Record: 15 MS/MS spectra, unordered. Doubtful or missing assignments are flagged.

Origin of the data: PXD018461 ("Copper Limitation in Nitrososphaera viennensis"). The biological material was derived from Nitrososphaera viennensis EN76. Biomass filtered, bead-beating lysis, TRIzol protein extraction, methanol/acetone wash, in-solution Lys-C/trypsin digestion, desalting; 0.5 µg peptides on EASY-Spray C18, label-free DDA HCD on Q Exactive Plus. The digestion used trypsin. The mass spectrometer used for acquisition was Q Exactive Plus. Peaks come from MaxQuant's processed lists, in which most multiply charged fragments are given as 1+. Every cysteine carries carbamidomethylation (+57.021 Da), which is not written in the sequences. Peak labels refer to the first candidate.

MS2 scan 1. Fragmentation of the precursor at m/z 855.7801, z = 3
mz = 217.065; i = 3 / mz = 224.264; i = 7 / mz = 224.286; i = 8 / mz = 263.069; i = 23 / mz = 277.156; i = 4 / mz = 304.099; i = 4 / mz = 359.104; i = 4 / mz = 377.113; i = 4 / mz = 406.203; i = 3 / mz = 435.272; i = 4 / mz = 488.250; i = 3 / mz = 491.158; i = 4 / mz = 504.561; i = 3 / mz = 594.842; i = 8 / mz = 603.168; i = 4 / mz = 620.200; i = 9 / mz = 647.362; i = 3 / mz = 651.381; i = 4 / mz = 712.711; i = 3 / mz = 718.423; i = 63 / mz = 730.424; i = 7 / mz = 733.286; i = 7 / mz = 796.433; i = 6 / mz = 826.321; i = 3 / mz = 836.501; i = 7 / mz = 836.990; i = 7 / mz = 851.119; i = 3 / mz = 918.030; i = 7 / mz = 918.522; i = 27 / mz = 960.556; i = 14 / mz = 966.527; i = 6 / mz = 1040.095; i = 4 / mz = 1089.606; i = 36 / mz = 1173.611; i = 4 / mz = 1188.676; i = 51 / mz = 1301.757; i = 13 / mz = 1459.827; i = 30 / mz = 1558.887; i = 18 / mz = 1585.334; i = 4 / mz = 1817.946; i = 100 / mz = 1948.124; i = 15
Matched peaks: no assignments
Best hit: unassigned
Observed mass: 2564.318 Da

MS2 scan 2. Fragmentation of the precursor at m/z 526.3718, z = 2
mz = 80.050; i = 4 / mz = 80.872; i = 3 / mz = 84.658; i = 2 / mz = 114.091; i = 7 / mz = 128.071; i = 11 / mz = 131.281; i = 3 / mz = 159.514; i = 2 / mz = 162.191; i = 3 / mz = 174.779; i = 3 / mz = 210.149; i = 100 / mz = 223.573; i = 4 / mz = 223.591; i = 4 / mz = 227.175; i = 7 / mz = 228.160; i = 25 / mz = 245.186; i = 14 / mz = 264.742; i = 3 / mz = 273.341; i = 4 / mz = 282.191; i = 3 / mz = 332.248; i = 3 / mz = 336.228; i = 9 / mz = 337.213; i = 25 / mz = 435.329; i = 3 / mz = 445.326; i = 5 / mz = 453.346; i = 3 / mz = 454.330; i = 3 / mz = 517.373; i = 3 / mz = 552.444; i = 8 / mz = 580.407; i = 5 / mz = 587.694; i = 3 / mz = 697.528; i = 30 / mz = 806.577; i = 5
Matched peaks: no assignments
Best hit: unknown
Observed mass: 1050.729 Da

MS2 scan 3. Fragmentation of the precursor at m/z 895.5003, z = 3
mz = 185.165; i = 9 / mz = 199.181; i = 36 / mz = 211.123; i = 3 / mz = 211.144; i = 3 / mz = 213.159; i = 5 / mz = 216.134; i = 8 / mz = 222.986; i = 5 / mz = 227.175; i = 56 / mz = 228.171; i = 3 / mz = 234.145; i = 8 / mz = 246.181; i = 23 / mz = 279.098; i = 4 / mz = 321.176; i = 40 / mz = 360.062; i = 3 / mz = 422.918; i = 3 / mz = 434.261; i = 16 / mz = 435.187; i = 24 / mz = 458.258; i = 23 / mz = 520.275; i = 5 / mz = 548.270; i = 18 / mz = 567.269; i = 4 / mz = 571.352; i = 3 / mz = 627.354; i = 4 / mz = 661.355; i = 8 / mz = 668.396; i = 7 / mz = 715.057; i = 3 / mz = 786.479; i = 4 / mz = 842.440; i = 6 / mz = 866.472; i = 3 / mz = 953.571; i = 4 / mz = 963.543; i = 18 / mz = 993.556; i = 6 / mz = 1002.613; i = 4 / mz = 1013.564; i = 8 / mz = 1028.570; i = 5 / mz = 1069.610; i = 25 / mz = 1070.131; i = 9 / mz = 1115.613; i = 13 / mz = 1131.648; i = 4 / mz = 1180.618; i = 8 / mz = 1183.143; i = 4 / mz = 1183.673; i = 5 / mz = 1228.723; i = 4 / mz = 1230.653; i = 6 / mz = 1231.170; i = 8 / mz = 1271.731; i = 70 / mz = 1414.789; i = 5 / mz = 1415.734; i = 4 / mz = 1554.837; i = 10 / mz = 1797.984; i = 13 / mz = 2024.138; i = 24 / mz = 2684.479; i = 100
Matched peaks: no assignments
Best hit: no peptide assigned
Observed mass: 2683.479 Da

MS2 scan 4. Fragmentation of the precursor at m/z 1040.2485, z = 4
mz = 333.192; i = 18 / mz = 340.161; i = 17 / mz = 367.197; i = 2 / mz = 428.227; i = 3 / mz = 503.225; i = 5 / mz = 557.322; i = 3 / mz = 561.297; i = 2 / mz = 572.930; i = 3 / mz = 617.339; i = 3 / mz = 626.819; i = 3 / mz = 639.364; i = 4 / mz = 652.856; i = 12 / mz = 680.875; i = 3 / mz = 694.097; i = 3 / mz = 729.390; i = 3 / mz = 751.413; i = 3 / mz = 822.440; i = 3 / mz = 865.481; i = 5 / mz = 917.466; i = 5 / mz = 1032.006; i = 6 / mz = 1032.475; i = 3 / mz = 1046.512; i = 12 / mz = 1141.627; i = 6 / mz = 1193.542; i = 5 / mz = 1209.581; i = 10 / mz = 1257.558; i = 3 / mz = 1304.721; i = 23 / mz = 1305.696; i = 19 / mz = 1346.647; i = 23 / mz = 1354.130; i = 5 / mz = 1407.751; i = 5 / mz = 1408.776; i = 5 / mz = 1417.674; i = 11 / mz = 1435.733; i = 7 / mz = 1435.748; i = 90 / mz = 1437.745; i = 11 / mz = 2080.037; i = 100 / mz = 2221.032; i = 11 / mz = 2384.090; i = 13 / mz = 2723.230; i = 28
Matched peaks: 333.19 y2, 729.39 y6, 917.47 y8, 1046.51 y9, 1209.58 y10, 1346.65 y11, 1417.67 y12, 2221.03 y19, 2384.09 y20, 2723.23 y23, 865.48 b8, 1141.63 b10, 1304.72 b11, 652.86 b11²⁺, 1435.73 b12, 1407.75 a12, 340.16 int PNQ, 503.23 int PNQY
Best hit: AISKPRPDIYYMPNQYENDANFLAHYESTGPEIWK
Reliability: 90%
Formula: C190H273N47O57S
Mass error: +0.5 ppm
Share of listed intensity explained: 43%
Observed mass: 4156.965 Da

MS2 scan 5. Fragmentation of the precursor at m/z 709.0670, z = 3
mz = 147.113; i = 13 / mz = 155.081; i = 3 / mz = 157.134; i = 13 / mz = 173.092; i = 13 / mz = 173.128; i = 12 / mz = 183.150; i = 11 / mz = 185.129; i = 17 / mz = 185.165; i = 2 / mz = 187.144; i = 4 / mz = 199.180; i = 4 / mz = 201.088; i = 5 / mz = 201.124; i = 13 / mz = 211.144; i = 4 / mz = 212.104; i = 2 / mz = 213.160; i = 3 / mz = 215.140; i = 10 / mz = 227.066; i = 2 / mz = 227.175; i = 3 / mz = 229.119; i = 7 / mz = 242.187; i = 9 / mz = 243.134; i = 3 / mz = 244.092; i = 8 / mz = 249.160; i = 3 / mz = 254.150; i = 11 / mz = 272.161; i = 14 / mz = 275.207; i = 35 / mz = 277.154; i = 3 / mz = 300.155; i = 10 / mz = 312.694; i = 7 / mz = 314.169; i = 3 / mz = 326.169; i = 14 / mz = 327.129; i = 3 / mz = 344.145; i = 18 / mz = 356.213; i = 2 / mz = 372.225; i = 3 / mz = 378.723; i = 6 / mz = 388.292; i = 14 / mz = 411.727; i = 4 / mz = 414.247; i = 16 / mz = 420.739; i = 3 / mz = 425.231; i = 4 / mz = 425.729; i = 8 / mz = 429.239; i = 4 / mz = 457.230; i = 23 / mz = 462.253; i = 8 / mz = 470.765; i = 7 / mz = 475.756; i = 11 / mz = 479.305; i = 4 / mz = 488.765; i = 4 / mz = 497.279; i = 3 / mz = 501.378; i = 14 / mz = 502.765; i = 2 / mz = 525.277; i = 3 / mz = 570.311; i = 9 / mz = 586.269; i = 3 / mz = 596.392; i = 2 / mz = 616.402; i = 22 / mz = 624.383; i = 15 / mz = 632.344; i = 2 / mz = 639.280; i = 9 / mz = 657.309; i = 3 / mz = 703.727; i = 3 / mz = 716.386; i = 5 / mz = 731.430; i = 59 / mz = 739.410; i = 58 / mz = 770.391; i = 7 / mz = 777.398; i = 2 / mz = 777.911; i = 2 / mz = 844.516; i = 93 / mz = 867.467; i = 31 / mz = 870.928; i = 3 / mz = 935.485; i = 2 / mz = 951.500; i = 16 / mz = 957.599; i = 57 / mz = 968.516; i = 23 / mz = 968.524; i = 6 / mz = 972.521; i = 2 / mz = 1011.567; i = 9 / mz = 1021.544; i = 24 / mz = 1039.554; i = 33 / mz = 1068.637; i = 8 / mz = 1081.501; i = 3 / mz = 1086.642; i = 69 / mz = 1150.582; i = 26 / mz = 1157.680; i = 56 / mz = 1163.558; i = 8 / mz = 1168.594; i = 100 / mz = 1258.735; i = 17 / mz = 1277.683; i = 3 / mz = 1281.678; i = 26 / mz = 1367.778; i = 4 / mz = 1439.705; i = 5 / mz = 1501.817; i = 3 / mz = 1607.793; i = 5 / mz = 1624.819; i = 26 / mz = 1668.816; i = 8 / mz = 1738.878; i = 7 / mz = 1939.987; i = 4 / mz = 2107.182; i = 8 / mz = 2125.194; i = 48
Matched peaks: no assignments
Best hit: none found
Observed mass: 2124.179 Da

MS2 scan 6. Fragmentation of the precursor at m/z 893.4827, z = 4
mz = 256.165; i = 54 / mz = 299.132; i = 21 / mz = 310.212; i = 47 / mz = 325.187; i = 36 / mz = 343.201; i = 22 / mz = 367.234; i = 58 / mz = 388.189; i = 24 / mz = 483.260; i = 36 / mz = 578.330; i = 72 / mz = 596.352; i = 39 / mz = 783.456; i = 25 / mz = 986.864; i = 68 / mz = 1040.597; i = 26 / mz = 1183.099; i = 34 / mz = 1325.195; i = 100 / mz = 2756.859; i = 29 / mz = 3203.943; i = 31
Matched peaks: 783.46 y6, 256.17 b3, 343.20 b4, 325.19 b4-H2O, 483.26 b6-H2O, 596.35 b7-H2O, 310.21 int IPV
Best hit: LAASASIPVINGLSDAFHPCQILADLLTIREHK
Reliability: 60%
Could also be: other (40%)
Observed mass: 3569.902 Da

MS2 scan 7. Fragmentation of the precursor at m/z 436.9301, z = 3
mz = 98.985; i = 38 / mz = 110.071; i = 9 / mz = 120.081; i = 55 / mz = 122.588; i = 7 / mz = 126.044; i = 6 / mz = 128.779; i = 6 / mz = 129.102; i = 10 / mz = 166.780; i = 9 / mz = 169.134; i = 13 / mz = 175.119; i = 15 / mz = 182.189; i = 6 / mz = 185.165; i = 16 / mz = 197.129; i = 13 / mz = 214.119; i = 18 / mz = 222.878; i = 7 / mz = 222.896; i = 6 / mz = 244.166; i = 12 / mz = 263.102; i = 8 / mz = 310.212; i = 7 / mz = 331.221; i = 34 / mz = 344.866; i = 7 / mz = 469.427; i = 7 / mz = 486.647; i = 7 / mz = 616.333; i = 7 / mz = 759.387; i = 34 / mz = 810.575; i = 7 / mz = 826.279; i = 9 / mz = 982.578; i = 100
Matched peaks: 175.12 y1, 331.22 y2, 982.58 y8, 214.12 b3, 310.21 int VIP
Best hit: GGVIPVIVQDRR
Reliability: 75%
Could also be: other (25%)
Observed mass: 1307.768 Da

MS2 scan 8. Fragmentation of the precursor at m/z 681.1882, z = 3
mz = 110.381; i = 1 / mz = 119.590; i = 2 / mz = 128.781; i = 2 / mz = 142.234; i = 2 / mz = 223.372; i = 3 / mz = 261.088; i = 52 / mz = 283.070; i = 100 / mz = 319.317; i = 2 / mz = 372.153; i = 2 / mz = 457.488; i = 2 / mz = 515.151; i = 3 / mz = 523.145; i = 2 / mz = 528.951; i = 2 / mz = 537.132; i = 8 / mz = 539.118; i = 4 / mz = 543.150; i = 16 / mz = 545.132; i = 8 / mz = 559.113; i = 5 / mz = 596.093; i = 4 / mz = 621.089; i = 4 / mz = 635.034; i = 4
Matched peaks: no assignments
Best hit: no reliable match
Observed mass: 2040.543 Da

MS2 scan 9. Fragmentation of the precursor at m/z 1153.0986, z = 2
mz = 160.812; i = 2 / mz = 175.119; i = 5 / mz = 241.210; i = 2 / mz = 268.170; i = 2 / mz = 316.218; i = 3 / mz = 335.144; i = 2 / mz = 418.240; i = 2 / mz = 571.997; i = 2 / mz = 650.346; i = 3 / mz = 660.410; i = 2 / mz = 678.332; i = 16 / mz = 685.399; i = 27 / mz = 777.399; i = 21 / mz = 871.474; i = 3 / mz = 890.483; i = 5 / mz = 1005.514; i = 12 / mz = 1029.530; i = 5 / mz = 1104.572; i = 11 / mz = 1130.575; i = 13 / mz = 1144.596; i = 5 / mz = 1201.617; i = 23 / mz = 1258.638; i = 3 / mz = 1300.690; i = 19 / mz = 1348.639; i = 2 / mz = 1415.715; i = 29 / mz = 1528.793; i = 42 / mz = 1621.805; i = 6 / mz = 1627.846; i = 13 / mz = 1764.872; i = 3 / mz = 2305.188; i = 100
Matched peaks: no assignments
Best hit: no confident match
Observed mass: 2304.183 Da

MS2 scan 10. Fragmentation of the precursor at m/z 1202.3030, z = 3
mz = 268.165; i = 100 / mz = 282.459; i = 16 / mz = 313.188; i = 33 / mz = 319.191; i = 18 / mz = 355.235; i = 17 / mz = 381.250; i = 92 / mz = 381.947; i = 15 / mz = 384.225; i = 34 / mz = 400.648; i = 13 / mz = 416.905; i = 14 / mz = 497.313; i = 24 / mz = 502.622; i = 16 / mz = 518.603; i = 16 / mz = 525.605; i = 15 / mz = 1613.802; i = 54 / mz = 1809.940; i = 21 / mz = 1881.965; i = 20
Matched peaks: 1613.80 y14, 1809.94 y16, 313.19 b3, 384.23 b4, 497.31 b5, 268.17 int VAP, 355.24 int AAIV
Best hit: IQAAIVIGADPATVFSAVAPVPEGMDKYLFSGITR
Reliability: 60%
Could also be: other (40%)
Observed mass: 3603.887 Da

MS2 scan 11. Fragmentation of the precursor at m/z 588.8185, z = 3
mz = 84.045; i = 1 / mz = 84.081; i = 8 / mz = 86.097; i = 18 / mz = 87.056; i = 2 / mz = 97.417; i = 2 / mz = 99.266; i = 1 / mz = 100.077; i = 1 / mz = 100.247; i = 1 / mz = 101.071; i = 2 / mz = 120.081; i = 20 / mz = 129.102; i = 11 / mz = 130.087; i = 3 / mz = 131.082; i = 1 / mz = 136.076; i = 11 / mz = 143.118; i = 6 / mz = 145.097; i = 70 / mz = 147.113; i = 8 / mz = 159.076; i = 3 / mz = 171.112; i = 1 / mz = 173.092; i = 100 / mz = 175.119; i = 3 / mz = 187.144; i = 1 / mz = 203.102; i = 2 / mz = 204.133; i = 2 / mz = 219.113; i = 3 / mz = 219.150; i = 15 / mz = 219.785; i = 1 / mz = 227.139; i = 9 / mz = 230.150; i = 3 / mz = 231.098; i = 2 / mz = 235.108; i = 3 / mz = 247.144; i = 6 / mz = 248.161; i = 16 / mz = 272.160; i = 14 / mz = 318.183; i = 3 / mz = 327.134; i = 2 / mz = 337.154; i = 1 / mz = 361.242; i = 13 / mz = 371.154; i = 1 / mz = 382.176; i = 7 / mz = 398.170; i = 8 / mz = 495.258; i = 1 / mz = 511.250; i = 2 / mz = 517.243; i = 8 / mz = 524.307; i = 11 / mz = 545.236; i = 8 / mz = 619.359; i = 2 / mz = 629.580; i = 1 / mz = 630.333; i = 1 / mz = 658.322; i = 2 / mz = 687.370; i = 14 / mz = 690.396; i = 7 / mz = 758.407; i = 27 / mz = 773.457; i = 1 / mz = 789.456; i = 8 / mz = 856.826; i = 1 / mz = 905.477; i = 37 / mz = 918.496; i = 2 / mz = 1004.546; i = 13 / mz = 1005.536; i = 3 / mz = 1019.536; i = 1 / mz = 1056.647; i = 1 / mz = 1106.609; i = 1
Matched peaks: no assignments
Best hit: not identified
Observed mass: 1763.434 Da

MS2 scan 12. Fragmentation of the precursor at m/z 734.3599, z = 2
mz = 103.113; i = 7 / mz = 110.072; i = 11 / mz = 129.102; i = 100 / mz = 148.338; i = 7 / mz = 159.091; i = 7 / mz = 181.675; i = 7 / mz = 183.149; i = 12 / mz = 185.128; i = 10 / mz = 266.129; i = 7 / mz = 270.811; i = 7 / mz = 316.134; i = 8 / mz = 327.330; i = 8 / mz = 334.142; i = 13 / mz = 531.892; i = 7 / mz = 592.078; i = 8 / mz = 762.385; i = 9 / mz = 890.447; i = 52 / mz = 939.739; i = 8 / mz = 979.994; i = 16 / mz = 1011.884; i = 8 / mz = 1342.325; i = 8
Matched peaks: 762.39 y6, 890.45 y8, 334.14 b3, 316.13 b3-H2O
Best hit: TTMMIGALKDACR
Reliability: 90%
Formula: C59H106N18O19S3
Mass error: +0.6 ppm
Share of listed intensity explained: 26%
Observed mass: 1466.705 Da

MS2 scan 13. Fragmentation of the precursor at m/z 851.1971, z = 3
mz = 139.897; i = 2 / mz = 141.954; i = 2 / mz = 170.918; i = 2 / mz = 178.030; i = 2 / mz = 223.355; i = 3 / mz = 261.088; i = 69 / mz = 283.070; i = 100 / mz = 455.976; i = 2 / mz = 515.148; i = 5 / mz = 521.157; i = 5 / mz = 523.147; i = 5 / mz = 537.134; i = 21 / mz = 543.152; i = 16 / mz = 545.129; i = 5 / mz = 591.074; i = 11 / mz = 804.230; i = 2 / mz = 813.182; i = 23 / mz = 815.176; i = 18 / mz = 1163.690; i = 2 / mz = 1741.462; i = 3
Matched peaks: no assignments
Best hit: no peptide assigned
Observed mass: 2550.569 Da

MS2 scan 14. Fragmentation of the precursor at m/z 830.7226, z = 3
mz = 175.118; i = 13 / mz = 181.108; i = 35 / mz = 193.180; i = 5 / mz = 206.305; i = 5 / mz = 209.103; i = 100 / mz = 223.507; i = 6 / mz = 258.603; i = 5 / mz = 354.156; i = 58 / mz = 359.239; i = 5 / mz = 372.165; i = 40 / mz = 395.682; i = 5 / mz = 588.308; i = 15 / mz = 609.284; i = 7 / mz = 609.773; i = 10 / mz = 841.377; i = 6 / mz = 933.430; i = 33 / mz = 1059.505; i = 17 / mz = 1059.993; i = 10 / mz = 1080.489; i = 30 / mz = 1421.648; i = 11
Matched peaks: no assignments
Best hit: unidentified
Observed mass: 2489.146 Da

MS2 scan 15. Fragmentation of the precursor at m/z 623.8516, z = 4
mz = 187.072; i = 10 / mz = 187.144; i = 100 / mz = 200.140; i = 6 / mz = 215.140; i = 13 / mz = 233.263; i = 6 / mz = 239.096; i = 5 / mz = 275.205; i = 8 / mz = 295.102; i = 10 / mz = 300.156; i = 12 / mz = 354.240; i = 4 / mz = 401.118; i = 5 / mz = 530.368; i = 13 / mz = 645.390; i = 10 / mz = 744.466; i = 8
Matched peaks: 275.21 y2, 530.37 y5, 645.39 y6, 744.47 y7, 215.14 b2, 187.14 a2, 187.07 int DA, 200.14 int AK, 300.16 int LDA
Best hit: TLDALAGKVPRPWDEVVDAIAKK
Reliability: 60%
Could also be: other (40%)
Observed mass: 2491.377 Da